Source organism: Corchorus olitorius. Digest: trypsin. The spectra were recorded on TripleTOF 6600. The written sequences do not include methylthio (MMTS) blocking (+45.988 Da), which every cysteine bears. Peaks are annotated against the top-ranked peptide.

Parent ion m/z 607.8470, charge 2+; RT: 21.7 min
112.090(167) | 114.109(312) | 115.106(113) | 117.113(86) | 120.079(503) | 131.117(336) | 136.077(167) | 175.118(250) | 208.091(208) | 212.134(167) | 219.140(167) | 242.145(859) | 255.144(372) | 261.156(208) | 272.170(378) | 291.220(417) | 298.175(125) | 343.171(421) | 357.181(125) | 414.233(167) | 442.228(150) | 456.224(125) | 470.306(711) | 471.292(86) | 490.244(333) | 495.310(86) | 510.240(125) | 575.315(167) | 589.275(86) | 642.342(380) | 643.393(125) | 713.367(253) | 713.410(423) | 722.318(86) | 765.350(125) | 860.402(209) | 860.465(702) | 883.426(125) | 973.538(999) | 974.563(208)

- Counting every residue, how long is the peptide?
  Its length is 11 residues.

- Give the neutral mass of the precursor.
  The m/z less the proton mass (1.00728), all multiplied by 2, is 1213.679 Da.

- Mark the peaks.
  y1 +R = 175.118, y2 +P = 272.170, y4 +VV = 470.306, y6 +GD = 642.342, y7 +A = 713.410, y8 +F = 860.465, y9 +I = 973.538, b2 +IQ = 242.145, y2-NH3 = 255.144, int IF = 261.156, Imm-F = 120.079

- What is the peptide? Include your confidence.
  IQIFAGDVVPR [very strong]

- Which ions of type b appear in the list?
  b2.

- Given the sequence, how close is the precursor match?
  We calculate m/z 607.8482, so the error is -2.0 ppm.

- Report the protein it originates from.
  HAD-superfamily hydrolase, subfamily IA, variant 3 (COLO4_04553, A0A1R3KTI8), residues 119 to 129.